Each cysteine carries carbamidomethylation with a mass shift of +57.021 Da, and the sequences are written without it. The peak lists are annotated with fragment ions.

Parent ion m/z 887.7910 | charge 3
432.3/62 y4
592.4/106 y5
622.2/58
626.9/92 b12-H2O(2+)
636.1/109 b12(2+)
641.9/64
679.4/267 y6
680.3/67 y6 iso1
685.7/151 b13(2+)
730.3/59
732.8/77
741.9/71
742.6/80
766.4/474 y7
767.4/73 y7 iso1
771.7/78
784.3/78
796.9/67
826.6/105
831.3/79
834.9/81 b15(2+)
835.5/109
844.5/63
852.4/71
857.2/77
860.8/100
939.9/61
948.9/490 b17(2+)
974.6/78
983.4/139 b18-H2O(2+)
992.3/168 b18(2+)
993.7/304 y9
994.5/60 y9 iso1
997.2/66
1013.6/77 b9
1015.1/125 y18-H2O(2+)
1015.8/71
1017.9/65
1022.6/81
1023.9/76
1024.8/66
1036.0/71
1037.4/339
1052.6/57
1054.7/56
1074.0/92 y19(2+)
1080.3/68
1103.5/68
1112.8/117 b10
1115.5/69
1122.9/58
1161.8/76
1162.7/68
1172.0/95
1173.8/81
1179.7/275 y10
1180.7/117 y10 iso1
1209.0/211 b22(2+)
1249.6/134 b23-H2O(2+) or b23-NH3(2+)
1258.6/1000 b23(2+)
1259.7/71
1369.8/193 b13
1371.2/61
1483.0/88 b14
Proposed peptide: SIDAEVRELVTGVLWNLSSCDAVK - high, 99%
Modifications: only the fixed ones | Formula: C115H189N31O39S | Monoisotopic mass: 2660.3480 Da | Cleavages seen: 13 of 23 | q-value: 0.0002 | Measured neutral mass: 2660.351 Da | Order not shown by the fragments: S1-E5, V6-L9, T11-G12, N16-L17, D21-A22

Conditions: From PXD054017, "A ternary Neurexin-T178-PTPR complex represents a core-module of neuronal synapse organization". The study's record names Mus musculus and Rattus norvegicus. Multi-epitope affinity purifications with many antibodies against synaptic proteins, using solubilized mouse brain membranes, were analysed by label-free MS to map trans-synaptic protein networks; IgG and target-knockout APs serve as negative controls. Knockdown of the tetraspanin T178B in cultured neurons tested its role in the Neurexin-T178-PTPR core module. The sample: material: brain membrane fraction; treatment: affinity purification with anti-RTN4R; method: Orbitrap Elite, CID top10. Protease: trypsin. Low-resolution MS/MS; allow 0.5 m/z on fragment masses.